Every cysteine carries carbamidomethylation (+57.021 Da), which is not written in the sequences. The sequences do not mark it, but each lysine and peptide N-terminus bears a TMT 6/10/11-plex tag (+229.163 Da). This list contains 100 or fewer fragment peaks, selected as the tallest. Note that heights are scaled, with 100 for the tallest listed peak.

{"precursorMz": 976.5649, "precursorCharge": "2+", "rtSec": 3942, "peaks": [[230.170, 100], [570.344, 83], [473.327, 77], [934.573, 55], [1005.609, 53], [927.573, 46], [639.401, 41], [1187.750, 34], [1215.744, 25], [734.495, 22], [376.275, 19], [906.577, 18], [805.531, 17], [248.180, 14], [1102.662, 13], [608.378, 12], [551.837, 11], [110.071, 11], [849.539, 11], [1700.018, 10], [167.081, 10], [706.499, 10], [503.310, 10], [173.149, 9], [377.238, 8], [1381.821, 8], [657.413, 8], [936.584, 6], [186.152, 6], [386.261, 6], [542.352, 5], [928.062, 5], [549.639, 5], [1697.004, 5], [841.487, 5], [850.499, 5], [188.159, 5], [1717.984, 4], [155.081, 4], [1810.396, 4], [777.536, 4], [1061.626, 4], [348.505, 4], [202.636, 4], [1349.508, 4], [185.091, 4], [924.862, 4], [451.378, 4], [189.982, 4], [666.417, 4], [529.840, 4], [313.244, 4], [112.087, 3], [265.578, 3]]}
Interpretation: FKAEAPLPS[Phospho]PK (near certain)
PTMs: phosphorylation on S9; Molecular formula: C80[13C]12H150N16[15N]3O24P; Theoretical neutral mass: 1951.1152 Da; Precursor error: +0.0 ppm; Backbone bonds with an ion: 9 of 10; Organism: Homo sapiens; Neutral mass: 1951.115 Da; Stretches of unproven order: P8-S9
What each peak is: 376.275 (y_1), 473.327 (y_2), 377.238 (b_1), 734.495 (b_2), 805.531 (b_3), 934.573 (b_4), 1005.609 (b_5), 503.310 (b_5(2+)), 1102.662 (b_6), 551.837 (b_6(2+)), 1215.744 (b_7), 608.378 (b_7(2+)), 542.352 (y_3-H3PO4), 639.401 (y_4-H3PO4), 849.539 (y_6-H3PO4), 1381.821 (b_9-H3PO4), 706.499 (a_2), 777.536 (a_3), 906.577 (a_4), 1187.750 (a_7), 927.573 (precursor-H3PO4(2+)), 230.170 (intact tag)

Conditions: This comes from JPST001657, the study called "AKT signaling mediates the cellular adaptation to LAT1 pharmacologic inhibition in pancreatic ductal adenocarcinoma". The sample is from Homo sapiens. The protein sample was treated with trypsin for digestion. The instrument in this experiment was Q Exactive.